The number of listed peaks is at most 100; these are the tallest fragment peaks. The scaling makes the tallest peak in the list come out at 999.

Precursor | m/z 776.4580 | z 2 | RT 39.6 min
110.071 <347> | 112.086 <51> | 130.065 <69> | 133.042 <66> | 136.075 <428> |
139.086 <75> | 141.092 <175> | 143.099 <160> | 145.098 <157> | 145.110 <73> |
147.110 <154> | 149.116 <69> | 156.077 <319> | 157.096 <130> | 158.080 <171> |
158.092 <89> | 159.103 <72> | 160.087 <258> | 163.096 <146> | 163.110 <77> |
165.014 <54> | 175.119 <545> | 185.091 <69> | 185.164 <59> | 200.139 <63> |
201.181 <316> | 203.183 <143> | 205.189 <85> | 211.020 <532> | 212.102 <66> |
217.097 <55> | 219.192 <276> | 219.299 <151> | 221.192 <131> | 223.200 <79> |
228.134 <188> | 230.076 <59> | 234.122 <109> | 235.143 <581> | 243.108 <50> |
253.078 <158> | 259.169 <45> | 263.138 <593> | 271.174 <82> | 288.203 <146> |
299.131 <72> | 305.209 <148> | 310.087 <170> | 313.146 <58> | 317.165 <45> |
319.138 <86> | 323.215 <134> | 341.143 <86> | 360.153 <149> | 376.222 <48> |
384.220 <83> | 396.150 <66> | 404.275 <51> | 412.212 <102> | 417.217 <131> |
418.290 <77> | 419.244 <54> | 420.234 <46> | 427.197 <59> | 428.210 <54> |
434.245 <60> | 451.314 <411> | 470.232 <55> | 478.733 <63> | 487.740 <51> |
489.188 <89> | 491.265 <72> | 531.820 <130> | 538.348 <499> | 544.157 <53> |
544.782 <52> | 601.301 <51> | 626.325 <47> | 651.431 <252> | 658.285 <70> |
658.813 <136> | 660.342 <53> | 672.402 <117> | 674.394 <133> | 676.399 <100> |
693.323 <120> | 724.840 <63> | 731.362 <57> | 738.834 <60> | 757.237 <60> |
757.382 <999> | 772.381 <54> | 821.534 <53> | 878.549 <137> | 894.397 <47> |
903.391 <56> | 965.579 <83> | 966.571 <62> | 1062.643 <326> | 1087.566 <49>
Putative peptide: YVINPSGGLISK[+304.2054] - 99%
Modified residues: an iTRAQ 8-plex tag on K12; Molecular formula: C64[13C]7H118N17[15N]O20; Theoretical neutral mass: 1550.8975 Da; Error: +2.5 ppm; Backbone bonds with an ion: 9 of 11; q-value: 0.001; Protein: Putative non-specific lipid-transfer protein (C7M84_018540, A0A3R7P855); Location: 86-97; Protein's organism: Penaeus vannamei; Neutral mass: 1550.901 Da; Stretches of unproven order: Y1-V2, G8-L9
Ion assignments:
136.075 → imm(Y)
228.134 → GGL internal
235.143 → a(2)
263.138 → b(2)
299.131 → NPS internal
305.209 → tag ion
376.222 → b(3)
451.314 → y(1)
531.820 → y(8)(2+)
538.348 → y(2)
651.431 → y(3)
731.362 → b(7)
821.534 → y(5)
878.549 → y(6)
965.579 → y(7)
1062.643 → y(8)

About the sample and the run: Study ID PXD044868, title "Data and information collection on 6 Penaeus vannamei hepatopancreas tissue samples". Organism of origin: Penaeus vannamei. Conditions of this sample: material: hepatopancreas; treatment: white spot syndrome virus infection; time: 12 h post infection. The digest was prepared with trypsin. MS instrument: Q Exactive HF.